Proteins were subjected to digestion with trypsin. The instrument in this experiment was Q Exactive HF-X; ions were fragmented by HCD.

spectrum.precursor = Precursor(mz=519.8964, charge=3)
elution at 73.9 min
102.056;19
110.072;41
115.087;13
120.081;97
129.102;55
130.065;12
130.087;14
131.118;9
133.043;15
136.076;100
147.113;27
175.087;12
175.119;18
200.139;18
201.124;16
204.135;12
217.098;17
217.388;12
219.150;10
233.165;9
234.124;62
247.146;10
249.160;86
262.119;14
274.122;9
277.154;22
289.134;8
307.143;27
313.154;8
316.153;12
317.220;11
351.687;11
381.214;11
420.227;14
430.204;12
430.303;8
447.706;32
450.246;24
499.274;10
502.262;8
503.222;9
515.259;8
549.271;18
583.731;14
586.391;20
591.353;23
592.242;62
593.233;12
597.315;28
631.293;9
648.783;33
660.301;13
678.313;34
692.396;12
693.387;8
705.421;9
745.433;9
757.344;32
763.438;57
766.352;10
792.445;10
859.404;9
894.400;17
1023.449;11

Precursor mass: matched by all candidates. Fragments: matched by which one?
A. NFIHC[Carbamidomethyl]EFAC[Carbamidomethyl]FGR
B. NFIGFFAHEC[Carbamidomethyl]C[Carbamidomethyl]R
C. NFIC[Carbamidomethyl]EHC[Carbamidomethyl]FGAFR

Choice C, NFIC[Carbamidomethyl]EHC[Carbamidomethyl]FGAFR.

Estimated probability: 0.99
Fragment assignments: 102.06 immonium E, 110.07 immonium H, 120.08 immonium F, 133.04 immonium C(cam), 175.12 y1, 234.12 a2, 262.12 b2, 447.71 y7^2+, 450.25 y4, 503.22 y8-H2O^2+, 583.73 y9-NH3^2+, 592.24 y9^2+, 597.32 y5, 648.78 y10^2+, 757.34 y6, 894.40 y7, 1023.45 y8
Probably mixed in: NLHHEVELGVLLGK [z=3] - 147.11 y1, 204.14 y2, 317.22 y3, 430.30 y4, 586.39 y6, 631.29 b5, 859.40 b7